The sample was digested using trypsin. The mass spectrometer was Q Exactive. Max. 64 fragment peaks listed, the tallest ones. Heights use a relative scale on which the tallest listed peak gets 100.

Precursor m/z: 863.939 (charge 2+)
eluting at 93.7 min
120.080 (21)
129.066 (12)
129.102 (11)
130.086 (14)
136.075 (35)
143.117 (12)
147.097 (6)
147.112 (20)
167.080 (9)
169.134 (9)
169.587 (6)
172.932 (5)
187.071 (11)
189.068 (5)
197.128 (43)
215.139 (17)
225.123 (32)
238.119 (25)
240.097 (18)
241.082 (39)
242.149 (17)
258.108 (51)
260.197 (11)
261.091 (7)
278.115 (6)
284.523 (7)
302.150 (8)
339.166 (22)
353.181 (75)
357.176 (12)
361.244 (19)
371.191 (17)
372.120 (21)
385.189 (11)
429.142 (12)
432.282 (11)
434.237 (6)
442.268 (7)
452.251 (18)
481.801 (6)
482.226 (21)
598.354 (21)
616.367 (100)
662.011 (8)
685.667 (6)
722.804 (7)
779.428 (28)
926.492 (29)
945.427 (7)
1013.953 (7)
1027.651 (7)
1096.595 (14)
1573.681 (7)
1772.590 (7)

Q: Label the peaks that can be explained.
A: 147.112 y1 +K | 260.197 y2 +L | 361.244 y3 +T | 432.282 y4 +A | 616.367 y6 +PS | 779.428 y7 +Y | 926.492 y8 +F | 1096.595 y10 +GI | 371.191 b3 +ELQ | 129.102 y1-H2O | 130.086 y1-NH3 | 598.354 y6-H2O | 225.123 b2-H2O | 353.181 b3-H2O | 482.226 b4-H2O | 215.139 a2 | 189.068 internal MG | 240.097 internal QE-H2O | 242.149 internal LQ | 258.108 internal QE | 261.091 internal EM | 302.150 internal MGI | 357.176 internal PSAT | 120.080 immonium F | 136.075 immonium Y

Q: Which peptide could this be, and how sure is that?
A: ELQEMGIFYPSATLK, 0.85; alternatively EQLEMGIFYPSATLK, 0.10
The peaks leave doubt about the order of one residue pair.

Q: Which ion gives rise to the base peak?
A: It is y6 at m/z 616.367: the last 6 residues (PSATLK), charge 1+.